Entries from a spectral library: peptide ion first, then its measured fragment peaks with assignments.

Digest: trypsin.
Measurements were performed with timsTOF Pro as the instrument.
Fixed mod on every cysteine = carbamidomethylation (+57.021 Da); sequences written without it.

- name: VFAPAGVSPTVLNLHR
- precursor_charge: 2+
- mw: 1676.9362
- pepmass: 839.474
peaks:
247.142 Th, 0.042 b2+
297.190 Th, 0.029
318.179 Th, 0.028 b3+
325.187 Th, 0.042 int. PAGV
368.228 Th, 0.016
369.138 Th, 0.012
384.225 Th, 0.012
412.217 Th, 0.034 int. PAGVS
415.231 Th, 0.020 b4+
424.251 Th, 0.016
425.260 Th, 0.019 y3+
444.223 Th, 0.013
483.254 Th, 0.028
486.268 Th, 0.019 b5+
495.290 Th, 0.019
518.798 Th, 0.016 y9++
539.304 Th, 0.052 y4+
543.287 Th, 0.040 b6+
559.321 Th, 0.010 y10-H2O++
571.320 Th, 0.016
597.844 Th, 0.011
612.317 Th, 0.017
614.364 Th, 0.014 a7+
642.357 Th, 0.091 b7+
652.387 Th, 0.055 y5+
664.372 Th, 0.011
707.399 Th, 0.031 y14-H2O++
711.382 Th, 0.012 b8-H2O+
716.909 Th, 0.202
729.388 Th, 0.029 b8+
751.457 Th, 0.021 y6+
790.442 Th, 0.029
852.505 Th, 0.023 y7+
893.461 Th, 0.011
949.555 Th, 0.315 y8+
1008.494 Th, 0.024
1036.587 Th, 0.364 y9+
1108.567 Th, 0.012
1135.653 Th, 0.063 y10+
1192.678 Th, 0.079 y11+
1245.708 Th, 0.012 y12-H2O+
1262.707 Th, 0.032
1263.718 Th, 0.062 y12+
1342.745 Th, 0.075 y13-H2O+
1360.765 Th, 1.000 y13+
1414.784 Th, 0.030 y14-NH3+
1431.805 Th, 0.338 y14+
1433.815 Th, 0.089
1677.939 Th, 0.219 parent+
END
How sure: confident, 99%

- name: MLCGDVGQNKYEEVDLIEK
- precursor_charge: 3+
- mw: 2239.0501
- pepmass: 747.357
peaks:
202.652 Th, 0.029
245.129 Th, 0.018 b2+
276.154 Th, 0.045 y2+
333.085 Th, 0.045 int. CGD
350.198 Th, 0.029 y6-NH3++
359.200 Th, 0.017
389.239 Th, 0.027 y3+
401.696 Th, 0.022
405.160 Th, 0.067 b3+
410.217 Th, 0.016
421.976 Th, 0.016
439.217 Th, 0.016
457.234 Th, 0.025
473.213 Th, 0.017
497.193 Th, 0.018
502.321 Th, 0.061 y4+
519.207 Th, 0.027
553.238 Th, 0.020
576.753 Th, 0.018
577.210 Th, 0.027 b5+
585.299 Th, 0.157
587.350 Th, 0.016
588.229 Th, 0.022
610.290 Th, 0.021
610.434 Th, 0.024
617.347 Th, 0.065 y5+
619.785 Th, 0.021
632.789 Th, 0.019
653.972 Th, 0.024
654.735 Th, 0.017
665.974 Th, 0.029
668.301 Th, 0.029
676.268 Th, 0.024 b6+
676.797 Th, 0.016
678.764 Th, 0.017
690.357 Th, 0.028 y11++
698.397 Th, 0.025 y6-H2O+
698.756 Th, 0.020
699.620 Th, 0.016
701.332 Th, 0.063
704.013 Th, 0.023
710.851 Th, 0.018
716.411 Th, 0.023 y6+
718.430 Th, 0.023
721.331 Th, 0.016
731.272 Th, 0.031
732.360 Th, 0.027
735.359 Th, 0.024
736.786 Th, 0.017
738.326 Th, 0.020
739.355 Th, 0.020
741.697 Th, 0.016
742.240 Th, 0.018
743.032 Th, 0.016
754.815 Th, 0.023
754.883 Th, 0.025
755.346 Th, 0.017
767.218 Th, 0.016
774.377 Th, 0.022 y13-NH3++
784.370 Th, 0.027
785.816 Th, 0.020
792.424 Th, 0.017
804.347 Th, 0.021
812.402 Th, 0.019
832.432 Th, 0.044 y14++
833.394 Th, 0.023
845.455 Th, 0.069 y7+
850.825 Th, 0.016
859.373 Th, 0.024
859.444 Th, 0.019
874.421 Th, 0.017
877.387 Th, 0.040
897.412 Th, 0.016
910.950 Th, 0.018
911.439 Th, 0.017
913.526 Th, 0.022
925.899 Th, 0.018
976.492 Th, 0.017
983.389 Th, 0.021
991.952 Th, 0.017
1000.030 Th, 0.022
1003.967 Th, 0.020
1024.507 Th, 0.018
1051.005 Th, 0.017
1113.509 Th, 0.016
1137.566 Th, 0.059 y9+
1139.578 Th, 0.019
1151.479 Th, 0.016
1195.547 Th, 0.016
1265.654 Th, 0.062 y10+
1494.609 Th, 0.058
1564.783 Th, 0.156 y13+
1607.715 Th, 0.018
1663.859 Th, 0.086 y14+
1778.879 Th, 0.091 y15+
1835.898 Th, 0.497 y16+
1978.897 Th, 0.100 y17-NH3+
1995.925 Th, 1.000 y17+
1997.923 Th, 0.119
2108.012 Th, 0.262
END
How sure: confident, 99%

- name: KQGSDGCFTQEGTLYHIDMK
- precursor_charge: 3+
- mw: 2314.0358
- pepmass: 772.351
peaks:
251.151 Th, 0.022 int. HI
278.152 Th, 0.033 y2+
296.160 Th, 0.021
322.665 Th, 0.041
345.672 Th, 0.024
393.178 Th, 0.060 y3+
430.171 Th, 0.024
460.236 Th, 0.027 y7++
468.207 Th, 0.027
468.694 Th, 0.036
477.134 Th, 0.037
477.753 Th, 0.022
482.201 Th, 0.123 b9-H2O++
506.255 Th, 0.040 y4+
511.265 Th, 0.044
516.238 Th, 0.049 b5+
516.252 Th, 0.021
530.259 Th, 0.022 y9-H2O++
532.228 Th, 0.023
539.275 Th, 0.051 y9++
570.147 Th, 0.030
572.278 Th, 0.024
573.259 Th, 0.027 b6+
590.283 Th, 0.048
602.745 Th, 0.020
604.286 Th, 0.023
609.271 Th, 0.023
616.239 Th, 0.035
637.848 Th, 0.024
642.283 Th, 0.056
643.321 Th, 0.194 y5+
645.320 Th, 0.023
646.344 Th, 0.021
649.808 Th, 0.028
651.321 Th, 0.035
668.820 Th, 0.040
674.306 Th, 0.031
676.789 Th, 0.025
678.266 Th, 0.030
689.784 Th, 0.059 b13-H2O++
690.282 Th, 0.105 b13-NH3++
690.318 Th, 0.043
691.819 Th, 0.026
699.290 Th, 0.095
702.295 Th, 0.029
710.335 Th, 0.041
722.329 Th, 0.030
733.289 Th, 0.227 b7+
741.261 Th, 0.068
751.261 Th, 0.024
755.813 Th, 0.037
761.643 Th, 0.024
763.826 Th, 0.035
784.366 Th, 0.025
785.382 Th, 0.028
790.365 Th, 0.029
800.389 Th, 0.082
806.382 Th, 0.240 y6+
812.351 Th, 0.029
814.407 Th, 0.025
854.341 Th, 0.084
880.365 Th, 0.212 b8+
891.391 Th, 0.028 y15-H2O++
919.469 Th, 0.059 y7+
921.465 Th, 0.035
930.432 Th, 0.029
953.505 Th, 0.045
963.391 Th, 0.072 b9-H2O+
981.410 Th, 0.223 b9+
1002.431 Th, 0.022
1019.440 Th, 0.059 b18++
1020.506 Th, 0.058 y8+
1021.471 Th, 0.024
1057.481 Th, 0.023
1059.524 Th, 0.037 y9-H2O+
1077.535 Th, 0.199 y9+
1086.475 Th, 0.038
1094.488 Th, 0.051
1110.470 Th, 0.022
1188.567 Th, 0.034 y10-H2O+
1206.593 Th, 0.067 y10+
1207.579 Th, 0.075
1238.507 Th, 0.075 b11+
1316.634 Th, 0.049 y11-H2O+
1321.497 Th, 0.028
1474.617 Th, 0.027
1516.619 Th, 0.036
1542.616 Th, 0.098
1799.787 Th, 0.069 y15+
1809.786 Th, 0.065 b16+
1922.875 Th, 0.034 b17+
2019.870 Th, 0.038 b18-H2O+
2038.896 Th, 0.295
2058.879 Th, 0.075 y18+
2167.935 Th, 0.092
2186.925 Th, 0.091 y19+
2253.015 Th, 0.055
2279.003 Th, 0.175
2297.026 Th, 0.355
2315.034 Th, 1.000 parent+
END
How sure: confident, 99%

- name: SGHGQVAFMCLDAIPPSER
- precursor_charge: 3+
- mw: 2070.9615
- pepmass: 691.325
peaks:
274.118 Th, 0.013
300.151 Th, 0.016
304.161 Th, 0.011 y2+
389.149 Th, 0.070 int. CLD
392.688 Th, 0.028 b8++
428.213 Th, 0.017
429.201 Th, 0.011
439.147 Th, 0.011 int. FMC
460.183 Th, 0.019 int. CLDA
467.198 Th, 0.030 b5+
488.244 Th, 0.101 y4+
520.188 Th, 0.029 int. MCLD
525.267 Th, 0.014
537.270 Th, 0.044
549.233 Th, 0.013 b6-NH3+
549.271 Th, 0.010
566.266 Th, 0.094 b6+
567.290 Th, 0.013 y5-H2O+
568.272 Th, 0.064 y5-NH3+
570.265 Th, 0.012
585.296 Th, 1.000 y5+
591.222 Th, 0.014
594.765 Th, 0.012 b11++
609.313 Th, 0.028 a7+
619.290 Th, 0.019 b7-H2O+
637.301 Th, 0.163 b7+
667.256 Th, 0.022
685.303 Th, 0.013
698.382 Th, 0.134 y6+
738.295 Th, 0.019
756.374 Th, 0.013
756.377 Th, 0.039 a8+
766.357 Th, 0.023 b8-H2O+
767.341 Th, 0.013 b8-NH3+
769.421 Th, 0.159 y7+
784.371 Th, 0.239 b8+
865.415 Th, 0.012
884.447 Th, 0.176 y8+
887.419 Th, 0.032 y16-NH3++
899.397 Th, 0.011
915.412 Th, 0.170 b9+
943.414 Th, 0.017
984.431 Th, 0.066
997.531 Th, 0.063 y9+
1057.419 Th, 0.016 b10-H2O+
1075.445 Th, 0.089 b10+
1096.483 Th, 0.023
1157.556 Th, 0.017 y10+
1303.552 Th, 0.080 b12+
1374.588 Th, 0.048 b13+
1487.689 Th, 0.021 b14+
END
How sure: confident, 99%